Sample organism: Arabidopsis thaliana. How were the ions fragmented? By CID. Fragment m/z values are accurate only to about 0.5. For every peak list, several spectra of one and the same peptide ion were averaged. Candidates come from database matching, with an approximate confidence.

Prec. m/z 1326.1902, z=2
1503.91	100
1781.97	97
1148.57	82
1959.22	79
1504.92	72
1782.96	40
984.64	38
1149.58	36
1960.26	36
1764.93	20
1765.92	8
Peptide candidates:
- [iTRAQ8plex]-NQFPGANDFGSEVIPGATSLGLR	60%
- anything else	40%
Peak assignments: y15 = 1503.91, b8 = 1148.57, y15 iso1 = 1504.92, y10 = 984.64, b8 iso1 = 1149.58